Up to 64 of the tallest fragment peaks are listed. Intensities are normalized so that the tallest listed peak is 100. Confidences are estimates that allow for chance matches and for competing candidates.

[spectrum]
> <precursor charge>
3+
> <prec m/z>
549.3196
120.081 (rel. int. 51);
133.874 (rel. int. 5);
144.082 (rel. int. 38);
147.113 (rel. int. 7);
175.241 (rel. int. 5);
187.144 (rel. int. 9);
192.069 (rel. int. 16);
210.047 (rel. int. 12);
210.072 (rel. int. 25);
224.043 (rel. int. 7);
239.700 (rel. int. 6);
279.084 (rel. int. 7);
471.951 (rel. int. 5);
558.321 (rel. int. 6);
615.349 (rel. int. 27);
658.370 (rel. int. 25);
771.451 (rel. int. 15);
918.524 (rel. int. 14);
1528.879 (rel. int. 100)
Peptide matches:
1) RPIGSFIFLGPTGVGK (0.90)
PTMs: none
Matched intensity: 38%
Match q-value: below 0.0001
Protein match: Negative regulator of genetic competence ClpC/MecB (clpC, P37571)
Species: Bacillus subtilis
Precursor neutral mass: 1644.937 Da
Order not fixed by the main ion series: R1-F6, P11-G15
Ions assigned: F immonium at 120.081; y1+ at 147.113; y6+ at 558.321; y7+ at 615.349; b6+ at 658.370; b7+ at 771.451; b8+ at 918.524

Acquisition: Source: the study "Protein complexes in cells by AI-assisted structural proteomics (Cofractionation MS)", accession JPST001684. Sample source (organism): Bacillus subtilis subsp. subtilis str. 168. Experimental condition: strain: 168. Enzymatic digestion was performed using trypsin. The peptides were measured on Q Exactive.